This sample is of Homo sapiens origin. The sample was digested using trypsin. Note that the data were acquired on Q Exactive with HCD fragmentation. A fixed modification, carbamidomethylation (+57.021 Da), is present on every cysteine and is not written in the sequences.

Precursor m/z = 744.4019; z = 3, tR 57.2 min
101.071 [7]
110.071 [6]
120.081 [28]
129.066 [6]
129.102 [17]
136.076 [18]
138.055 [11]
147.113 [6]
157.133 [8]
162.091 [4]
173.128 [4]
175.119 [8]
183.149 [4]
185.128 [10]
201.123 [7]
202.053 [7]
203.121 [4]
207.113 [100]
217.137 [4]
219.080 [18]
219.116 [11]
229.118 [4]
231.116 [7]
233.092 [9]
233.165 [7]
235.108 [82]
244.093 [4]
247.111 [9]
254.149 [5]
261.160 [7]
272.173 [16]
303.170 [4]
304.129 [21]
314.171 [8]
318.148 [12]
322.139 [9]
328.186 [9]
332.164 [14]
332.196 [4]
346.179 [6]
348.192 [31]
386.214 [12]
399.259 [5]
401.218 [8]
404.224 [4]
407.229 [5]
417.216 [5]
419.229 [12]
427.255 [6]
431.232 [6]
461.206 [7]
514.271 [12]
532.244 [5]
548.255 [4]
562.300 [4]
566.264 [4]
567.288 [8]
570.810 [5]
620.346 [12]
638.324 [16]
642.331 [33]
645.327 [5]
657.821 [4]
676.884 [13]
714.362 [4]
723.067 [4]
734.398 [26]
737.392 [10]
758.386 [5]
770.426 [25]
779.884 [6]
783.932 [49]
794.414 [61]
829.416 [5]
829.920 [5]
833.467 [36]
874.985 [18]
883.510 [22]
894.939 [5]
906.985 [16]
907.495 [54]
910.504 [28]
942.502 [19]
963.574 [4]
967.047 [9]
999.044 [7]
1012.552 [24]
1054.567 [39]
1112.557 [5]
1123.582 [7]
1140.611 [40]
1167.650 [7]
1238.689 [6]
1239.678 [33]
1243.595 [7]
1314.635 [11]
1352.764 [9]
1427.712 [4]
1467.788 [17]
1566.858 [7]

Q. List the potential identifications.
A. SFLAM[+15.9949]VVDIVQELKQQNPR [secure]

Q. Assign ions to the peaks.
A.
imm Q 101.071
imm F 120.081
internal LA-CO 157.133
y1 175.119
internal LA 185.128
internal DI-CO 201.123
a2 207.113
internal AM[+15.9949] 219.080
internal M[+15.9949]V-CO 219.116
internal DI 229.118
internal FL-CO 233.165
b2 235.108
internal M[+15.9949]V 247.111
internal FL 261.160
y2 272.173
internal VVD 314.171
internal AM[+15.9949]V 318.148
internal VDI 328.186
internal LAM[+15.9949] 332.164
internal FLA 332.196
internal M[+15.9949]VV 346.179
b3 348.192
y3 386.214
b4-H2O 401.218
internal AM[+15.9949]VV 417.216
b4 419.229
internal VVDI 427.255
internal LAM[+15.9949]V 431.232
internal M[+15.9949]VVD 461.206
y4 514.271
b5-H2O 548.255
y9-NH3^2 562.300
b5 566.264
y9^2 570.810
y10^2 620.346
y5 642.331
y11^2 676.884
prec-CH4SO^3 723.067
y12^2 734.398
y6 770.426
y13^2 783.932
y14^2 833.467
y15-CH4SO^2 874.985
y7 883.510
y15^2 906.985
y16-CH4SO^2 910.504
y16^2 942.502
y17-CH4SO^2 967.047
y17^2 999.044
y8 1012.552
y9-NH3 1123.582
y9 1140.611
y10 1239.678
y11 1352.764
y12 1467.788
y13 1566.858

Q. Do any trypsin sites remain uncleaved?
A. 1 skipped, after K14.

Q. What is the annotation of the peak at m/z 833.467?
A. m/z 833.467, ion y14^2, the last 14 residues (VVDIVQELKQQNPR), charge 2+.